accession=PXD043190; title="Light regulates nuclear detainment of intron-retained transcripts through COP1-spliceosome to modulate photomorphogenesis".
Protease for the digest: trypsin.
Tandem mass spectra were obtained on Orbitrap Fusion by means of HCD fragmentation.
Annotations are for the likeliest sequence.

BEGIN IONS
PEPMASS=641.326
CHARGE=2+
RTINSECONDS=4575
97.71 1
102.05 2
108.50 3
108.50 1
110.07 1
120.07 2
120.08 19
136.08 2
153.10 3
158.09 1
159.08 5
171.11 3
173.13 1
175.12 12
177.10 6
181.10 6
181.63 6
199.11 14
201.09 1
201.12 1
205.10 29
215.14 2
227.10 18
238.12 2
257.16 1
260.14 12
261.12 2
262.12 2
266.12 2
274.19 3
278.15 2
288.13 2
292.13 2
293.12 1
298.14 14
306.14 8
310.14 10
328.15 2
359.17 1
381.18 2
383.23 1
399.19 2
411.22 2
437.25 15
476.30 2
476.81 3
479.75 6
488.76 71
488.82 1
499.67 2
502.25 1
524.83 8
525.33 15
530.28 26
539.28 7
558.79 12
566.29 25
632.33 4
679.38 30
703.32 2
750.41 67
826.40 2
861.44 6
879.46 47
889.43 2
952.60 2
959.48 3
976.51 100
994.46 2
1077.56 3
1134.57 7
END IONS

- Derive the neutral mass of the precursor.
  1280.637 Da, where the mass equals 2 times (m/z − 1.00728).

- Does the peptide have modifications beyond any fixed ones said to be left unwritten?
  No, there is none to report.

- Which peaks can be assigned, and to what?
  175.12 y1 +R, 274.19 y2 +V, 437.25 y3 +Y, 566.29 y4 +E, 679.38 y5 +L, 750.41 y6 +A, 879.46 y7 +E, 976.51 y8 +P, 488.76 y8^2+, 1077.56 y9 +T, 539.28 y9^2+, 1134.57 y10 +G, 205.10 b2 +FG, 306.14 b3 +T, 158.09 y1-NH3, 257.16 y2-NH3, 861.44 y7-H2O, 959.48 y8-NH3, 479.75 y8-H2O^2+, 530.28 y9-H2O^2+, 558.79 y10-H2O^2+, 288.13 b3-H2O, 177.10 a2, 278.15 a3, 632.33 p-H2O^2+, 159.08 internal GT, 171.11 internal TP-CO, 181.10 internal TP-H2O, 199.11 internal TP, 201.09 internal EA, 227.10 internal PE, 298.14 internal PEA, 310.14 internal TPE-H2O, 328.15 internal TPE, 399.19 internal TPEA, 411.22 internal PEAL, 102.05 E immonium, 120.08 F immonium, 136.08 Y immonium

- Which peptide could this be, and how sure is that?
  FGTPEALEYVR
Est. probability: 0.99

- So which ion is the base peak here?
  The m/z 976.51 peak is y8, meaning the last 8 residues (PEALEYVR), charge 1+.

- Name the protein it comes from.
  Conserved oligomeric Golgi complex subunit 4 (COG4, Q8L838), residues 21 to 31; it is shared, with other genes numbering 2.